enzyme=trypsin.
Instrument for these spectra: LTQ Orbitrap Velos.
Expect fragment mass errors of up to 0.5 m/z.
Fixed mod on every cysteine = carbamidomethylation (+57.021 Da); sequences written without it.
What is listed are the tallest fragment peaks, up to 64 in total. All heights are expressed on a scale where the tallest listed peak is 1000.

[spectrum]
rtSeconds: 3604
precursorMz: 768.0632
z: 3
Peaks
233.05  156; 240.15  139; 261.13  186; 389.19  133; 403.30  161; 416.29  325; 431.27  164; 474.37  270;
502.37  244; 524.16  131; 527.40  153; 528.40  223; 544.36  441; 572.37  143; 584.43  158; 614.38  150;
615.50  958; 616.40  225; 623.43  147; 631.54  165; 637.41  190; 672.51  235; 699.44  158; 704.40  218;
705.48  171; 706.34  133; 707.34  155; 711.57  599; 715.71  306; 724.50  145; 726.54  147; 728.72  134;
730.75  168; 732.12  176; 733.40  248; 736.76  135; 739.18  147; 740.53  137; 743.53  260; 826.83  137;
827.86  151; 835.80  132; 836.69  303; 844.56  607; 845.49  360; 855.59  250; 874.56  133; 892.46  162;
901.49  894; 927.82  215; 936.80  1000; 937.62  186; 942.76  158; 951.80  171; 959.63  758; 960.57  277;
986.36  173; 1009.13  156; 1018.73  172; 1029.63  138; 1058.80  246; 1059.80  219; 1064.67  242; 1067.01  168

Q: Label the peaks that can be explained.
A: 936.80 [y16++], 615.50 [y5], 959.63 [y8], 844.56 [y7], 711.57 [y18+++], 544.36 [y4], 845.49 [y7 13C], 416.29 [y3], 715.71 [y12++], 836.69 [y14++], 960.57 [y8 13C], 474.37 [a5], 743.53 [y6], 1058.80 [y9], 502.37 [b5], 1064.67 [b19++], 672.51 [b12++], 616.40 [y5 13C], 637.41 [y11++], 631.54 [b6], 431.27 [b4], 403.30 [a4], 527.40 [y4-NH3], 1029.63 [b9]

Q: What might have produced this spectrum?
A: LGPYAEELRSQVDTQAQQLR [very high, 99%]

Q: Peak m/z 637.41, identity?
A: m/z 637.41 is labelled y11++, which refers to the last 11 residues (SQVDTQAQQLR), charge 2+.

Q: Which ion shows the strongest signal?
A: m/z 936.80 is due to y16++, that is, the last 16 residues (AEELRSQVDTQAQQLR), charge 2+.

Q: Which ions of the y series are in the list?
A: y3, y4, y5, y6, y7, y8, y9, y11, y12, y14, y16 and y18.

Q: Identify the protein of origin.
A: Apolipoprotein A4 (APOA4, A0AC11CKK6), residues 135 to 154.